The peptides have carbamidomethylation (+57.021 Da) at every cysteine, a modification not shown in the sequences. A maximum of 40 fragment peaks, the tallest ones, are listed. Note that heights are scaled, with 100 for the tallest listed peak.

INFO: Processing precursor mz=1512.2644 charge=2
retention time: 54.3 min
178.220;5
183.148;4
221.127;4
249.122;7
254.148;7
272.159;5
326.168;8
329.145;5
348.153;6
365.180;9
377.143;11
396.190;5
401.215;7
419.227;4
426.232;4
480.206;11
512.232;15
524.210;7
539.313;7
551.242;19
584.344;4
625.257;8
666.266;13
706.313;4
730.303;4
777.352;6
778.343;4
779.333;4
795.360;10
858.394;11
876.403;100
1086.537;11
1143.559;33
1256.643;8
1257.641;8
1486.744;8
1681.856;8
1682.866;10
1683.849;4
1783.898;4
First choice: AVTFFNDVLSFTPVTQLGPIPLDADW(+31.99)K
How sure: low
Other possibilities: none
Peak labels:
| m/z | ion |
|---|---|
| 221.13 | int TF-CO |
| 249.12 | int TF |
| 254.15 | b3-H2O |
| 272.16 | b3 |
| 326.17 | int PLD |
| 329.15 | int NDV |
| 348.15 | y2-NH3 |
| 365.18 | y2 |
| 377.14 | int FND |
| 396.19 | int TFF |
| 401.22 | b4-H2O |
| 419.23 | b4 |
| 426.23 | int PVTQ |
| 480.21 | y3 |
| 512.23 | int PLDAD |
| 524.21 | int FFND |
| 539.31 | int PVTQL |
| 551.24 | y4 |
| 666.27 | y5 |
| 730.30 | int PLDADW(+31.99) |
| 777.35 | b7-H2O |
| 795.36 | b7 |
| 858.39 | y7-H2O |
| 876.40 | y7 |
| 1086.54 | y9 |
| 1143.56 | y10 |
| 1256.64 | y11 |
| 1257.64 | y11+i |
| 1681.86 | y15 |
| 1682.87 | y15+i |

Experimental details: The sample under study is from Flavobacterium johnsoniae UW101. Sample details: strain: UW101; material: soluble fraction; extract: SDS-PAGE gel bands, trypsin digest. Proteolysis: trypsin. The instrument in this experiment was Orbitrap Fusion Lumos.